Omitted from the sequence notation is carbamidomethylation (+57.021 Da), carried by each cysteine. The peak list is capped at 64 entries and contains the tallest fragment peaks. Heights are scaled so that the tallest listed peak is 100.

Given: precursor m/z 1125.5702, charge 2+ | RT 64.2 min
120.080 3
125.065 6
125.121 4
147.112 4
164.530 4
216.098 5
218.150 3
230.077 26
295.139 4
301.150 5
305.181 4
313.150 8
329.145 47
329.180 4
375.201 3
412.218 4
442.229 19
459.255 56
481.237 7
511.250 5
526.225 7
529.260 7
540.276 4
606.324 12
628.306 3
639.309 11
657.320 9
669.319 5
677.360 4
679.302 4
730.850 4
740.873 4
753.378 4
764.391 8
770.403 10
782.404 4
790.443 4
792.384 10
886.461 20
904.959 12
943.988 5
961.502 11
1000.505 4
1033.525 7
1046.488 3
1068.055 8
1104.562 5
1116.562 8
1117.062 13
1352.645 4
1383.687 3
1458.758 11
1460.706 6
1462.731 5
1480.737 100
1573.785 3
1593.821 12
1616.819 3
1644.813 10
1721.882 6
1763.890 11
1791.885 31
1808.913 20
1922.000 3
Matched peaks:
- immonium F, 120.080
- y(1), 147.112
- internal-SQ, 216.098
- y(2), 218.150
- b(2), 230.077
- internal-PSQ-18, 295.139
- a(3), 301.150
- y(3), 305.181
- internal-PSQ, 313.150
- b(3), 329.145
- internal-ISQ, 329.180
- internal-PSQV, 412.218
- b(4), 442.229
- y(5), 459.255
- b(5)-18, 511.250
- b(5), 529.260
- internal-PSQVQ, 540.276
- y(6), 606.324
- b(6)-18, 639.309
- b(6), 657.320
- y(7), 677.360
- y(14)^2, 740.873
- b(7)-17, 753.378
- b(7), 770.403
- y(8), 790.443
- y(17)^2, 904.959
- y(18)^2, 961.502
- y(20)^2, 1068.055
- precursor-18^2, 1116.562
- precursor-17^2, 1117.062
- y(13), 1383.687
- b(13), 1460.706
- y(14)-18, 1462.731
- y(14), 1480.737
- b(14), 1573.785
- y(15), 1593.821
- a(15), 1616.819
- b(15), 1644.813
- y(16), 1721.882
- a(16), 1763.890
- b(16), 1791.885
- y(17), 1808.913
- y(18), 1922.000
Likeliest peptide: DNVISQIPSQVQELAFPGSAK plus a sodium ion in place of a proton (+21.982 Da), site not determined (confidence 0.90)
Neutral mass: 2249.126 Da

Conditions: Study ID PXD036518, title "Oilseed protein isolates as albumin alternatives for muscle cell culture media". The sample: organism: Glycine max; material: soybean protein isolate; extract: alkaline extraction, acid precipitation, soluble at pH 7.2, ultrafiltration 3 kDa. The proteins were cleaved with trypsin. Setup: Orbitrap Exploris 480, HCD.